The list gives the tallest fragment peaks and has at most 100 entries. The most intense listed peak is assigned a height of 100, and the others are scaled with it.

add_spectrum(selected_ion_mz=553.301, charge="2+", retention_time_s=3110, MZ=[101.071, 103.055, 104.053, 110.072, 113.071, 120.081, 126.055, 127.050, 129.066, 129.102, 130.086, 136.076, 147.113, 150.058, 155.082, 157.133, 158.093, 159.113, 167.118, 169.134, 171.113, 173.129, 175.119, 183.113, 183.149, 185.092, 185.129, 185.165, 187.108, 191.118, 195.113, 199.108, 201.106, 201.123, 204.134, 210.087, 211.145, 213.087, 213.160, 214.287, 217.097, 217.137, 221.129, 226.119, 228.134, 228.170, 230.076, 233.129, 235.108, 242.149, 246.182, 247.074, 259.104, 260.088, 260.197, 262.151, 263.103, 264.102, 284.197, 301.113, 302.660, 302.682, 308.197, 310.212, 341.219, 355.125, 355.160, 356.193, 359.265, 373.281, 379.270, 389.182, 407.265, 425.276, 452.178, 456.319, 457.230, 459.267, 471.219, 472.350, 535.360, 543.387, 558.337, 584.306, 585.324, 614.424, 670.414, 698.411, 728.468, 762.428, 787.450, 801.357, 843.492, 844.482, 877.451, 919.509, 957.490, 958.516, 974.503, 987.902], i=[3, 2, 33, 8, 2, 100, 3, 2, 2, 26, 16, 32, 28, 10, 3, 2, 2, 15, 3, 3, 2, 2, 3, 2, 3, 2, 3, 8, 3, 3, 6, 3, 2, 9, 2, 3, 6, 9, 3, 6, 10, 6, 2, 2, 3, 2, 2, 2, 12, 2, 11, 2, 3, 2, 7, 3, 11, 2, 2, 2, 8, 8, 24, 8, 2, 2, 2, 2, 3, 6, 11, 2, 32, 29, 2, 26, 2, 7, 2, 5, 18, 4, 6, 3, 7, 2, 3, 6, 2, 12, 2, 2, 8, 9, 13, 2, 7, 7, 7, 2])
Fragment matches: 120.081 -> F immonium, 129.102 -> y1-H2O, 130.086 -> y1-NH3, 147.113 -> y1, 235.108 -> a2, 242.149 -> AAV internal, 260.197 -> y2, 263.103 -> b2, 284.197 -> AVL internal, 301.113 -> DNA internal, 356.193 -> NAAV internal, 373.281 -> y3, 472.350 -> y4, 543.387 -> y5, 614.424 -> y6, 728.468 -> y7, 843.492 -> y8, 958.516 -> y9
Peptide candidates:
  FDDNAAVLIK (prob. 99%)
Elemental formula: C50H80N12O16; Theoretical neutral mass: 1104.5815 Da; Intensity explained: 31%; Bond coverage: 9 of 9; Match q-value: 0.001; Observed mass: 1104.587 Da; Order not fixed by the main ion series: none

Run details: Experimental condition: organism: mouse gut metagenome; material: faeces. Protease for the digest: trypsin. The spectra come from Q Exactive HF, and fragmentation was by HCD.